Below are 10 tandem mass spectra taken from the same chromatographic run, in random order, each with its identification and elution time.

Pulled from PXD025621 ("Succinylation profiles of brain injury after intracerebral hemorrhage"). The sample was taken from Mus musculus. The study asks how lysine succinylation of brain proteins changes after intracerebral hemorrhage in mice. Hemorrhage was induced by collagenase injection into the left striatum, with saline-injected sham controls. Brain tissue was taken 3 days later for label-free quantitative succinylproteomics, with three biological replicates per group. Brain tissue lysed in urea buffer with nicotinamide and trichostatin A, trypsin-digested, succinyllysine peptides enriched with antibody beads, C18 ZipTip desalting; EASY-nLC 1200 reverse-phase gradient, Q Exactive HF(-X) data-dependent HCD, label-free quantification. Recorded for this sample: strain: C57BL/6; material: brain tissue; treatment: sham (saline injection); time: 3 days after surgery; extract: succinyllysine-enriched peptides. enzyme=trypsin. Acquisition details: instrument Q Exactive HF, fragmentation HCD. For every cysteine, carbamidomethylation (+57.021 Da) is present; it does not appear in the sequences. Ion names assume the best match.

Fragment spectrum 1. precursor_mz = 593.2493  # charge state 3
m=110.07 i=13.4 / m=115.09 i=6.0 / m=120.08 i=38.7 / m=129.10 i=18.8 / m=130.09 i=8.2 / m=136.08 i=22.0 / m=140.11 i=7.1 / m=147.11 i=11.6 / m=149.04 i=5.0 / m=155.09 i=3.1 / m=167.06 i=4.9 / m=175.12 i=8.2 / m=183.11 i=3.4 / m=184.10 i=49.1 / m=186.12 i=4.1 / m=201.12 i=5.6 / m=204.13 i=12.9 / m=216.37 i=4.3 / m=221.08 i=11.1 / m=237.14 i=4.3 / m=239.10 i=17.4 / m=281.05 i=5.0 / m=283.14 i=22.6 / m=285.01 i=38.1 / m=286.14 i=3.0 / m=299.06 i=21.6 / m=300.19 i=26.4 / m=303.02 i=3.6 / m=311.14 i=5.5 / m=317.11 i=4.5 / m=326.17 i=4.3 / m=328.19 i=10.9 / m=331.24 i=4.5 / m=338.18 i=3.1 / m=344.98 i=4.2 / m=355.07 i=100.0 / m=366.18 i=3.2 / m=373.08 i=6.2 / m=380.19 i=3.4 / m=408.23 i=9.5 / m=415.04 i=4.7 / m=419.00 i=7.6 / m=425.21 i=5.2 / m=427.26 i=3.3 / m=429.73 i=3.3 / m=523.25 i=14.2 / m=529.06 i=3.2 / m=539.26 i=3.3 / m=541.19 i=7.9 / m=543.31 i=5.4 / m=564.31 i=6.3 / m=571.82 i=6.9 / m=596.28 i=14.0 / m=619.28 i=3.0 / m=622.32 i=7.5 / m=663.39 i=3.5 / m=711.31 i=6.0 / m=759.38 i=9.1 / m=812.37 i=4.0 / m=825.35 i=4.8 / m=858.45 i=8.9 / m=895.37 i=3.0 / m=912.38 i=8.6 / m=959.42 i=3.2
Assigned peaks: {"y1": 175.12, "y2": 338.18, "y3": 425.21, "y4": 539.26, "y5": 596.28, "y6": 711.31, "y7": 825.35, "y8": 912.38, "y10²⁺": 619.28, "b2": 311.14, "b4": 541.19, "y8-NH3": 895.37, "a2": 283.14, "imm(F)": 120.08, "imm(Y)": 136.08}
Candidates:
1. FYDDPK[+100.0160]SNDGNSYR	99%
tR = 13.3 min

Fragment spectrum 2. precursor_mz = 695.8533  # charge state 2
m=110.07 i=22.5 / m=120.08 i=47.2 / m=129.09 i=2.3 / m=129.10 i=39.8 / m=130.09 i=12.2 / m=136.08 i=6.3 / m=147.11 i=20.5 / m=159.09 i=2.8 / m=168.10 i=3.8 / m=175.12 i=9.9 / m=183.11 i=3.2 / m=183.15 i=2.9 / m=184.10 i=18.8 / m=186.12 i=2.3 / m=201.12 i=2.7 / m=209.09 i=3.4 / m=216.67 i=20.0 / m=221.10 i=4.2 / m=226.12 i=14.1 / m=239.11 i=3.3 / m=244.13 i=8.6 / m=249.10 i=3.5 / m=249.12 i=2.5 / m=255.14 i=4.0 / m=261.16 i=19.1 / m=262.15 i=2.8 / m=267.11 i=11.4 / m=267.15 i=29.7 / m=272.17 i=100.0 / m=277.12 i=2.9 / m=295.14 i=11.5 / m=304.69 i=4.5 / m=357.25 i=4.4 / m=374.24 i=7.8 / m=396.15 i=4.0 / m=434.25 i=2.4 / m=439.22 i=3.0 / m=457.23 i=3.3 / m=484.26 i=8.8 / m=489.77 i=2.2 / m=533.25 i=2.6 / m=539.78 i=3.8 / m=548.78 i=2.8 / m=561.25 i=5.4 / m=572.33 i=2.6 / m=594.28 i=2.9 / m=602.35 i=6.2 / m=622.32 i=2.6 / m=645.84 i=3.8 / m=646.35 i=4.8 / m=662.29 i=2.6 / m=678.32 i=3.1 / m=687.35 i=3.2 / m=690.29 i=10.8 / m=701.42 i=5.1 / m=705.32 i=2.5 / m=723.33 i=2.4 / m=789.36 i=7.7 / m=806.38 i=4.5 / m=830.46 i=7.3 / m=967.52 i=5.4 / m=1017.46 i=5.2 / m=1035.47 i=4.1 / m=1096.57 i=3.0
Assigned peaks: {"y1": 147.11, "y2": 261.16, "y3": 374.24, "y4": 602.35, "y5": 701.42, "y6": 830.46, "y7": 967.52, "y7²⁺": 484.26, "y8": 1096.57, "y8²⁺": 548.78, "y9²⁺": 622.32, "b2": 295.14, "b4": 561.25, "b5": 690.29, "b6": 789.36, "b7": 1017.46, "y1-H2O": 129.10, "y1-NH3": 130.09, "y2-NH3": 244.13, "y8-H2O²⁺": 539.78, "a2": 267.15, "a4": 533.25, "a5": 662.29, "precursor-NH3²⁺": 687.35, "internal EH-CO": 239.11, "internal EH-H2O": 249.10, "internal FE-CO": 249.12, "internal EH": 267.11, "internal FE": 277.12, "internal EVK[+100.0160]-H2O": 439.22, "internal EVK[+100.0160]": 457.23, "internal HEVK[+100.0160]": 594.28, "imm(H)": 110.07, "imm(F)": 120.08}
Candidates:
1. FFEHEVK[+100.0160]LNK	99%
tR = 17.3 min

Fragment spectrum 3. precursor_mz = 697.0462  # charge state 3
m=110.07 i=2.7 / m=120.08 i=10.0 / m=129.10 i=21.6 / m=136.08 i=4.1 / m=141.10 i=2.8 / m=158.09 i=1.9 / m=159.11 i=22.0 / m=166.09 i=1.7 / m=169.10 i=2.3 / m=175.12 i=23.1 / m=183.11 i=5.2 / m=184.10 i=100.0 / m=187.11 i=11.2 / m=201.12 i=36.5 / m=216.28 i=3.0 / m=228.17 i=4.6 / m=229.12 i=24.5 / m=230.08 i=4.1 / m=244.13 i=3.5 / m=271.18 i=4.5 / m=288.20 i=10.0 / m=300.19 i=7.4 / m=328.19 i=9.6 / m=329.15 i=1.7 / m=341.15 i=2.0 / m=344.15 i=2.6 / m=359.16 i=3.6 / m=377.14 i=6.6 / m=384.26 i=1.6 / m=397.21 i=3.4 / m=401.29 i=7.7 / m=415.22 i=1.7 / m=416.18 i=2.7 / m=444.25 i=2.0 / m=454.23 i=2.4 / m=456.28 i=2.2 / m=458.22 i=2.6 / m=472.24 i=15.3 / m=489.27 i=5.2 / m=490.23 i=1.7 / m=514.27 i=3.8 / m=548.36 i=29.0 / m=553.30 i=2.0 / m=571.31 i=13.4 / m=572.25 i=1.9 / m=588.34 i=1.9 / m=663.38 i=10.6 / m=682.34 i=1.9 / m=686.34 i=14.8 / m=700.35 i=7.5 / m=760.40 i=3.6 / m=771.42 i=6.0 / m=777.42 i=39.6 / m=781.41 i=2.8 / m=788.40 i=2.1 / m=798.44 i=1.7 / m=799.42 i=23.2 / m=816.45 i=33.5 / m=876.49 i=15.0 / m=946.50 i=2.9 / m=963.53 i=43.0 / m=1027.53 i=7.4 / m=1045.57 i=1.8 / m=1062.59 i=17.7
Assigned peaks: {"y1": 175.12, "y2": 288.20, "y3": 401.29, "y4": 548.36, "y5": 663.38, "y6": 777.42, "y7": 876.49, "y8": 963.53, "y9": 1062.59, "b2": 229.12, "b3": 328.19, "b4": 456.28, "b5": 571.31, "b6": 686.34, "b7": 799.42, "b8": 1027.53, "b8²⁺": 514.27, "y1-NH3": 158.09, "y2-NH3": 271.18, "y3-NH3": 384.26, "y6-NH3": 760.40, "y8-NH3": 946.50, "y9-NH3": 1045.57, "b5-H2O": 553.30, "b7-H2O": 781.41, "a2": 201.12, "a3": 300.19, "a7": 771.42, "internal VS-CO": 159.11, "internal VS-H2O": 169.10, "internal VS": 187.11, "internal VK": 228.17, "internal ND": 230.08, "internal KD": 244.13, "internal VND": 329.15, "internal DDI": 344.15, "internal KDD": 359.16, "internal NDF": 377.14, "internal K[+100.0160]VS-H2O": 397.21, "internal K[+100.0160]VS": 415.22, "internal SVND": 416.18, "internal VKDD": 458.22, "internal KDDI": 472.24, "internal NDFI": 490.23, "imm(F)": 120.08}
Candidates:
1. DLVKDDIK[+100.0160]VSVNDFIIR	99%
tR = 40.9 min

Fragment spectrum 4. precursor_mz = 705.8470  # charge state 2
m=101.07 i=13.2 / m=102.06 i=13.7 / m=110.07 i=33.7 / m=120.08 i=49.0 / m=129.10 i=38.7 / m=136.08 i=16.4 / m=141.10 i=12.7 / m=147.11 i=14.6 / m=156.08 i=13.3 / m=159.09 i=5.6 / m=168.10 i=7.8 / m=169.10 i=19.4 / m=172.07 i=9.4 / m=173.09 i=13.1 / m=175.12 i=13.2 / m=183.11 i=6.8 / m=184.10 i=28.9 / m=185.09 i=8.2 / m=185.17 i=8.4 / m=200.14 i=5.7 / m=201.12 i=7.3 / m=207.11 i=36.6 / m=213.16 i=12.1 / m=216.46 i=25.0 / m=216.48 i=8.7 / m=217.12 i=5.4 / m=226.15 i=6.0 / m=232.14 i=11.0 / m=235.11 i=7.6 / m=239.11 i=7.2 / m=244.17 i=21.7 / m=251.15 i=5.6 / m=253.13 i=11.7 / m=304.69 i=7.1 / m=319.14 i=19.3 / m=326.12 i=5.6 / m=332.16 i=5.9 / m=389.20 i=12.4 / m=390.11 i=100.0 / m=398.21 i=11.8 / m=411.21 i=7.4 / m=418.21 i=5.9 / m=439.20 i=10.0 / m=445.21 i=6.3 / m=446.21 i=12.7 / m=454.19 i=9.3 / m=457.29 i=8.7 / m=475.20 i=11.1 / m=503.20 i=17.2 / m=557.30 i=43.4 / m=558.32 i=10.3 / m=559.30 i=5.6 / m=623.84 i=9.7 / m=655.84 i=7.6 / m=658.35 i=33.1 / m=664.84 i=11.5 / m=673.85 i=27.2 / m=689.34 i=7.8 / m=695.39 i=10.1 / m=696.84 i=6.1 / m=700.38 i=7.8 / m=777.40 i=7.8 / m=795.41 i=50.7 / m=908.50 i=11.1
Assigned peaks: {"y1": 175.12, "y2": 232.14, "y4": 557.30, "y5": 658.35, "y6": 795.41, "y6²⁺": 398.21, "y7": 908.50, "b3": 390.11, "b4": 503.20, "y6-H2O": 777.40, "y6-H2O²⁺": 389.20, "b3-CH4SO": 326.12, "b4-CH4SO": 439.20, "b6-CH4SO": 689.34, "a4": 475.20, "precursor-CH4SO²⁺": 673.85, "precursor-H2O²⁺": 696.84, "imm(Q)": 101.07, "imm(H)": 110.07}
Candidates:
1. [-17.0265]-QMM[+15.9949]LIHTPK[+100.0160]GR	90%
2. [-17.0265]-QM[+15.9949]MLIHTPK[+100.0160]GR	10%
Too few site-determining ions to place the modification firmly.
tR = 26.2 min

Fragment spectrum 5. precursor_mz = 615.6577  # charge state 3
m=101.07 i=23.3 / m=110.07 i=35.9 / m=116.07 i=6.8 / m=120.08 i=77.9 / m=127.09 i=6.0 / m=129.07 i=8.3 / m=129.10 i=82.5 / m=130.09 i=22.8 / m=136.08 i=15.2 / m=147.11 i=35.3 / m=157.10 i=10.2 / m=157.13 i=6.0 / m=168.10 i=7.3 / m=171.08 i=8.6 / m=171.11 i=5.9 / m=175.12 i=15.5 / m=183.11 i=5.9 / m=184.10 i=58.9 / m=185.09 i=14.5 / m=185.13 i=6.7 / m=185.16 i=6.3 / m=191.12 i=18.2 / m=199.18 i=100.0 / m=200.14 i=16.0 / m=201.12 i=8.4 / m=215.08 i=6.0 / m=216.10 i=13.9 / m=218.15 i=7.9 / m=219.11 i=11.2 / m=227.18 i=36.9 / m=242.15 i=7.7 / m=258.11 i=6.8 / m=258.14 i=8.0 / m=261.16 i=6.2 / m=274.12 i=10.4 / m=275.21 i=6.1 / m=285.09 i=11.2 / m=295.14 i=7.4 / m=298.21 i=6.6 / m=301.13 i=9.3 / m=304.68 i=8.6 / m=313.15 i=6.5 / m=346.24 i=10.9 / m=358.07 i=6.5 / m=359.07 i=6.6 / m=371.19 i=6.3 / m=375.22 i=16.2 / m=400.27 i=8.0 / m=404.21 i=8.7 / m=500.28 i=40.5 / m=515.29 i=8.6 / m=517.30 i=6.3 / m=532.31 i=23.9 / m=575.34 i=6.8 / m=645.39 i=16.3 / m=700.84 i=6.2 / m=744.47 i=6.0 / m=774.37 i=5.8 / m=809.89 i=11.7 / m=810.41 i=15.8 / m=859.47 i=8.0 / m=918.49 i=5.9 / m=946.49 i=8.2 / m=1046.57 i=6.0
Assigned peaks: {"y1": 147.11, "y2": 375.22, "y4": 575.34, "y6": 859.47, "y7": 946.49, "y11²⁺": 700.84, "y12²⁺": 774.37, "y13²⁺": 809.89, "b2": 227.18, "b3": 298.21, "y1-H2O": 129.10, "y1-NH3": 130.09, "a2": 199.18, "imm(H)": 110.07, "imm(F)": 120.08}
Candidates:
1. LIAFTSEHSHFSLK[+100.0160]K	99%
tR = 24.4 min

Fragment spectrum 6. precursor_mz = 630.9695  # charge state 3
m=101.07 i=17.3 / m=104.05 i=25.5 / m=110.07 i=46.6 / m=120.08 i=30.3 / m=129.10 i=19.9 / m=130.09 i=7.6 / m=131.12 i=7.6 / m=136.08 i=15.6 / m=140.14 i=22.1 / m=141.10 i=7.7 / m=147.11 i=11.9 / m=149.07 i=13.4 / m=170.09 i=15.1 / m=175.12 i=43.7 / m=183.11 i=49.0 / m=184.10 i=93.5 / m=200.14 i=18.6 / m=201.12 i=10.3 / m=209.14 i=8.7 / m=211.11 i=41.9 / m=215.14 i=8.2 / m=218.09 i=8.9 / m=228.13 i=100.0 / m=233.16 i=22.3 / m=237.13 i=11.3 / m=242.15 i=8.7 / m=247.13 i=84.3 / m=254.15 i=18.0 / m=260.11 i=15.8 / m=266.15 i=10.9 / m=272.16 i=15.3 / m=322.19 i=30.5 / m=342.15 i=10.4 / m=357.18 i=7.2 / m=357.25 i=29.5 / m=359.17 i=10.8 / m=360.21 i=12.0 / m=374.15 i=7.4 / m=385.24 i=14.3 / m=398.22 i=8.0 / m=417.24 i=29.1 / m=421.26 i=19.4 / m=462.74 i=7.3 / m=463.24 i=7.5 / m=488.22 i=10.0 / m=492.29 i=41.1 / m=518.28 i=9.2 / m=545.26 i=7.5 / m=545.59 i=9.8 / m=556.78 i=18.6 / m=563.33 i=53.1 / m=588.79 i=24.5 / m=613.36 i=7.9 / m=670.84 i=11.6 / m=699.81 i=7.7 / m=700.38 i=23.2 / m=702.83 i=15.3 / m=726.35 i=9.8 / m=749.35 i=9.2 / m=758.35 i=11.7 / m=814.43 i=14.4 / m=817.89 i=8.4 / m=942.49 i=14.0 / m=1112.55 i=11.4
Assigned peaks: {"y1": 175.12, "y2": 322.19, "y3": 421.26, "y4": 492.29, "y5": 563.33, "y6": 700.38, "y7": 814.43, "y8": 942.49, "y9²⁺": 545.26, "y10²⁺": 588.79, "y11²⁺": 702.83, "b2": 228.13, "b3": 359.17, "y8-NH3²⁺": 463.24, "y10-CH4SO²⁺": 556.78, "y11-CH4SO²⁺": 670.84, "y12-NH3²⁺": 758.35, "b2-NH3": 211.11, "b3-NH3": 342.15, "a2": 200.14, "internal AAV": 242.15, "internal MQ": 260.11, "internal QK[+100.0160]": 357.18, "internal NMQ": 374.15, "internal MQK[+100.0160]": 488.22, "imm(Q)": 101.07, "imm(M)": 104.05, "imm(H)": 110.07, "imm(F)": 120.08}
Candidates:
1. LNMQK[+100.0160]SM[+15.9949]QNHAAVFR	99%
tR = 14.9 min

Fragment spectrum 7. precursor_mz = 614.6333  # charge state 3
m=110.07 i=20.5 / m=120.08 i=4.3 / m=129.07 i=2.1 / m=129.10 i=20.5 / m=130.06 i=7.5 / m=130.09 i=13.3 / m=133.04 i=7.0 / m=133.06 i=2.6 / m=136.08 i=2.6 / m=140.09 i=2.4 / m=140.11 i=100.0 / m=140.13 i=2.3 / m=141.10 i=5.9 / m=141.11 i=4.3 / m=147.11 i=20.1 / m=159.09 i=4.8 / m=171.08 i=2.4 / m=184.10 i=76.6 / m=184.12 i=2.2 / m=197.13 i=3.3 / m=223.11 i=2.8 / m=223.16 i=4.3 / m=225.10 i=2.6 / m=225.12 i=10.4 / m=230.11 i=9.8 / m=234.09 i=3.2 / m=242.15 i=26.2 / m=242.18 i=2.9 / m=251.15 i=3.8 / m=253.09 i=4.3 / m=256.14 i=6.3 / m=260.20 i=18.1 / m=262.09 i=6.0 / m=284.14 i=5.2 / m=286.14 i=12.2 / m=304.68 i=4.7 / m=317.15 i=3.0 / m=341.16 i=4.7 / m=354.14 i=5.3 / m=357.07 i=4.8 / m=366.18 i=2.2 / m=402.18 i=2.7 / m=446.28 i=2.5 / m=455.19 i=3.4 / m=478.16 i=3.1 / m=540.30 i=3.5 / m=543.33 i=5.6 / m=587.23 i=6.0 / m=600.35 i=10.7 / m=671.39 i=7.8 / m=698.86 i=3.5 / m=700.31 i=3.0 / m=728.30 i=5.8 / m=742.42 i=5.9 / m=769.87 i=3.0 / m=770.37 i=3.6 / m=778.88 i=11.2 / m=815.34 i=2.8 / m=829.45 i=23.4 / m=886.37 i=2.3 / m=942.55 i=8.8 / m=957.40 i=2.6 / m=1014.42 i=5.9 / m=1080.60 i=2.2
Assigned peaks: {"y1": 147.11, "y2": 260.20, "y3": 446.28, "y4": 543.33, "y5": 600.35, "y6": 671.39, "y7": 742.42, "y8": 829.45, "y9": 942.55, "y10²⁺": 540.30, "y13²⁺": 698.86, "y14²⁺": 778.88, "b2": 286.14, "y1-H2O": 129.10, "y1-NH3": 130.09, "y14-H2O²⁺": 769.87, "y14-NH3²⁺": 770.37, "internal SAA": 230.11, "internal GPW": 341.16, "internal TDH": 354.14, "internal TTDH": 455.19, "internal CTTD": 478.16, "imm(H)": 110.07, "imm(C(cam))": 133.04, "imm(W)": 159.09}
Candidates:
1. GK[+100.0160]CTTDHISAAGPWLK	99%
tR = 24.5 min

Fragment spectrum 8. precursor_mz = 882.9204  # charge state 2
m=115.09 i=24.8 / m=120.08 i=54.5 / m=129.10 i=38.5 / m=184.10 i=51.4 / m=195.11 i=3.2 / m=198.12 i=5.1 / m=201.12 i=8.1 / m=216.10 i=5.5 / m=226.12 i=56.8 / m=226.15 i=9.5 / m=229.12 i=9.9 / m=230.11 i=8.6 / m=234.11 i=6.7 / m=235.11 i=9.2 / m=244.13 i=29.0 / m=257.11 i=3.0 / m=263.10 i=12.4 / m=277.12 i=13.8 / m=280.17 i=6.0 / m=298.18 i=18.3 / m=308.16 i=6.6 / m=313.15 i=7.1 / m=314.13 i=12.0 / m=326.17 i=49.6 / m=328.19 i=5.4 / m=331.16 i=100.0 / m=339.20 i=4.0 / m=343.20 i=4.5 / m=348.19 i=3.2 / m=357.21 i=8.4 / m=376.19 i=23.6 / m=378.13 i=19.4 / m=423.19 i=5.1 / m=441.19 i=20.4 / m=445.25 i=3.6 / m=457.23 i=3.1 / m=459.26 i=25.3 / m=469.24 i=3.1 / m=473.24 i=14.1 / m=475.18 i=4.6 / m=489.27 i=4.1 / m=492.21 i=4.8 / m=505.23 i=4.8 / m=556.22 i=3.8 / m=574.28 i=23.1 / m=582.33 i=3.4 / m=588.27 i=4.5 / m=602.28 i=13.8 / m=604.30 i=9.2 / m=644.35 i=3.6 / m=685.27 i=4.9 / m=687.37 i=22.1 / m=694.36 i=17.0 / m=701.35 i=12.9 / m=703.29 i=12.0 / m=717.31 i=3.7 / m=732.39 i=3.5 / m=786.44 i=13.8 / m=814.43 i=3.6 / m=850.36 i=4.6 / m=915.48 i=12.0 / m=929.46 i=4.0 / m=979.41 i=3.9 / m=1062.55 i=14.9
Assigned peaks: {"y2": 234.11, "y3": 331.16, "y4": 459.26, "y5": 574.28, "y6": 687.37, "y7": 786.44, "y8": 915.48, "y9": 1062.55, "y11²⁺": 694.36, "b2": 263.10, "b3": 378.13, "b4": 475.18, "b5": 703.29, "b6": 850.36, "b7": 979.41, "y2-H2O": 216.10, "y3-H2O": 313.15, "y3-NH3": 314.13, "a2": 235.11, "internal PQ-CO": 198.12, "internal EV-CO": 201.12, "internal PQ": 226.12, "internal KP": 226.15, "internal EV": 229.12, "internal DK": 244.13, "internal FE": 277.12, "internal PK[+100.0160]-CO": 298.18, "internal PK[+100.0160]": 326.17, "internal VID": 328.19, "internal K[+100.0160]F-CO": 348.19, "internal IDK": 357.21, "internal K[+100.0160]F": 376.19, "internal DPK[+100.0160]": 441.19, "internal EVID": 457.23, "internal DKPQ": 469.24, "internal PK[+100.0160]F": 473.24, "internal FEVI": 489.27, "internal K[+100.0160]FE": 505.23, "internal DDPK[+100.0160]": 556.22, "internal DPK[+100.0160]F": 588.27, "internal PK[+100.0160]FE": 602.28, "internal K[+100.0160]FEV": 604.30, "internal PK[+100.0160]FEV": 701.35, "internal PK[+100.0160]FEVI": 814.43, "imm(F)": 120.08}
Candidates:
1. FDDPK[+100.0160]FEVIDKPQS	99%
tR = 31.6 min

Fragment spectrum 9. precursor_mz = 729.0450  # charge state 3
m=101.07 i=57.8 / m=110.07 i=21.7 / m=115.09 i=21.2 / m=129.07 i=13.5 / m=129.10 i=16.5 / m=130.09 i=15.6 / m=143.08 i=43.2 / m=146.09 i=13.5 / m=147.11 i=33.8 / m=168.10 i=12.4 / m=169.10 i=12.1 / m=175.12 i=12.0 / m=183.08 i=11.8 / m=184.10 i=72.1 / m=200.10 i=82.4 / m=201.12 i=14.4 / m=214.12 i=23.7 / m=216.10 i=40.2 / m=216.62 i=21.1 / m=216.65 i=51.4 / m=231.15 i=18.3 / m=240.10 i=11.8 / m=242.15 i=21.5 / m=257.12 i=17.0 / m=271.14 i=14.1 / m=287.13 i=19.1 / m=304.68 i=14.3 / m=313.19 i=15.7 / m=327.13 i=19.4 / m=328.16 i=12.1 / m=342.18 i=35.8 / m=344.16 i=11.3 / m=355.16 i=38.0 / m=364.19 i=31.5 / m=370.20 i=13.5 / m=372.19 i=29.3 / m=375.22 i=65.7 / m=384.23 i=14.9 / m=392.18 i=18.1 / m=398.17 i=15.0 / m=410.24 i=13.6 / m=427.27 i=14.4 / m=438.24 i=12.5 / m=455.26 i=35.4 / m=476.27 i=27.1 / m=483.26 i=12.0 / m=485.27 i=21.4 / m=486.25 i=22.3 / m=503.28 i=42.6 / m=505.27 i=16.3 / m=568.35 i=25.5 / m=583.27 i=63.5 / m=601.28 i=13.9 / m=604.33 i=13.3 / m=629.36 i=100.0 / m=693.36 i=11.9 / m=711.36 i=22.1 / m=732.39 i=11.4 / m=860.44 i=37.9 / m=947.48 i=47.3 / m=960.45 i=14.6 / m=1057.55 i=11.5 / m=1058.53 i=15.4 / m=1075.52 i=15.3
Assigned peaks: {"y1": 147.11, "y2": 375.22, "y3": 476.27, "y4": 604.33, "y5": 732.39, "y7": 860.44, "y8": 947.48, "y19²⁺": 1057.55, "b2": 143.08, "b3": 214.12, "b4": 342.18, "b5": 455.26, "b6": 568.35, "y1-H2O": 129.10, "y1-NH3": 130.09, "b5-NH3": 438.24, "a2": 115.09, "a5": 427.27, "internal SGA": 216.10, "internal GAQ": 257.12, "internal AAQ": 271.14, "internal SQA": 287.13, "internal AQL": 313.19, "internal QAQ": 328.16, "internal QSQ": 344.16, "internal AAQL": 384.23, "imm(Q)": 101.07}
Candidates:
1. AAAQLLQSQAQQSGAQQTK[+100.0160]K	99%
tR = 13.5 min

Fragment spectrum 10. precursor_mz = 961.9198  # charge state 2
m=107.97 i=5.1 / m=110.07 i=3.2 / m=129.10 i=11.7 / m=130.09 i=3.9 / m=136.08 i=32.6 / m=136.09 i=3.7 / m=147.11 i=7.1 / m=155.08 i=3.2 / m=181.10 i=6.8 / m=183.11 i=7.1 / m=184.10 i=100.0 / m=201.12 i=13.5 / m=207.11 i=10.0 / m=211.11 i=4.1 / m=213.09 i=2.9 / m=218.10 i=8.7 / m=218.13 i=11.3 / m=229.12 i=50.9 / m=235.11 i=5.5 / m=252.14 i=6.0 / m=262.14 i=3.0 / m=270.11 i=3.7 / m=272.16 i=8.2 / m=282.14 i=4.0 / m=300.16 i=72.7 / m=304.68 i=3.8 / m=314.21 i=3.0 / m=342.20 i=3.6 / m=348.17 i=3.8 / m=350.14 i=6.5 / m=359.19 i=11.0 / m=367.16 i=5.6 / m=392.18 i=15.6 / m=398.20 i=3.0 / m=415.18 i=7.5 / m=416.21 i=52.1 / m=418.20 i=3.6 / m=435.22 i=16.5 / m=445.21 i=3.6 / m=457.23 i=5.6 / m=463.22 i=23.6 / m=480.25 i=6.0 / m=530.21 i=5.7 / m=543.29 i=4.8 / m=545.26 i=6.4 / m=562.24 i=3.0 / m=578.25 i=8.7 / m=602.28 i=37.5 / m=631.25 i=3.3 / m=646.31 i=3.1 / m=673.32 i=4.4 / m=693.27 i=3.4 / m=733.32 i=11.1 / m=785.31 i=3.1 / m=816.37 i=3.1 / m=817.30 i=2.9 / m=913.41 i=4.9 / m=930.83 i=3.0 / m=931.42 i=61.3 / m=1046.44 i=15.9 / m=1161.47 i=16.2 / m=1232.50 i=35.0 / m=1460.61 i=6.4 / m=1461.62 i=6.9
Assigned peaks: {"y1": 147.11, "y2": 262.14, "y3": 359.19, "y4": 416.21, "y5": 545.26, "y6": 602.28, "y7": 733.32, "y9": 931.42, "y10": 1046.44, "y11": 1161.47, "y12": 1232.50, "y13": 1460.61, "b2": 229.12, "b3": 300.16, "b4": 463.22, "y1-H2O": 129.10, "y1-NH3": 130.09, "y4-H2O": 398.20, "y9-H2O": 913.41, "b2-H2O": 211.11, "b3-H2O": 282.14, "b4-H2O": 445.21, "b5-H2O": 673.32, "a2": 201.12, "a3": 272.16, "a4": 435.22, "internal GP": 155.08, "internal AY-CO": 207.11, "internal DP": 213.09, "internal AY": 235.11, "internal GPD": 270.11, "internal DAY": 350.14, "internal YK[+100.0160]": 392.18, "internal K[+100.0160]AD": 415.18, "internal K[+100.0160]ADD": 530.21, "internal DAYK[+100.0160]": 578.25, "imm(Y)": 136.08, "y13 13C": 1461.62}
Candidates:
1. LDAYK[+100.0160]ADDPTMGEGPDK	99%
tR = 18.5 min